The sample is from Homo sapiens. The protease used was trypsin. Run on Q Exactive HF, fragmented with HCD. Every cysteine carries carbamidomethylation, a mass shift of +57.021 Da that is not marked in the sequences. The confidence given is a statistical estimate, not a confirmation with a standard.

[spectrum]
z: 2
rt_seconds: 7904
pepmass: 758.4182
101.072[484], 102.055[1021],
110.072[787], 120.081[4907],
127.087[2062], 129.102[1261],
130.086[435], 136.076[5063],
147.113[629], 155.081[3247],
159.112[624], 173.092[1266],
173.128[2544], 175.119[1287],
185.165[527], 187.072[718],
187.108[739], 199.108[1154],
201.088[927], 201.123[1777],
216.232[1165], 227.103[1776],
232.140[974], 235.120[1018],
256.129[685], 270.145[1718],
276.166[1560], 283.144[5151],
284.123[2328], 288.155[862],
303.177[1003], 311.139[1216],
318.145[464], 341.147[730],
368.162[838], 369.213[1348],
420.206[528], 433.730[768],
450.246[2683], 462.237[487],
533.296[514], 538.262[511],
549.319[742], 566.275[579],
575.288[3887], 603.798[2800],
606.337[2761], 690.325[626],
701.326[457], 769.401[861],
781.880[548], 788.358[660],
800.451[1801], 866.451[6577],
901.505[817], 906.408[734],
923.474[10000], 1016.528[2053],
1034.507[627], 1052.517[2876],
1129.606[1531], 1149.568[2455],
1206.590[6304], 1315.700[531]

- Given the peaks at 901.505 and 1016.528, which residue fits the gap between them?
  A difference of 115.023 is observed; it matches aspartate (D), residue mass 115.027.

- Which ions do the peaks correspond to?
  147.113 is y1 +K, 420.206 is y4 +SGE, 533.296 is y5 +L, 800.451 is y8 +PGI, 901.505 is y9 +T, 1016.528 is y10 +D, 1129.606 is y11 +I, 1315.700 is y13 +SV, 201.123 is b2 +SI, 288.155 is b3 +S, 129.102 is y1-H2O, 130.086 is y1-NH3, 606.337 is y12-NH3 2+, 270.145 is b3-H2O, 369.213 is b4-H2O, 173.128 is a2, 102.055 is E immonium

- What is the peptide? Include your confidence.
  SISVIDTPGILSGEK
Confidence in the match: 0.99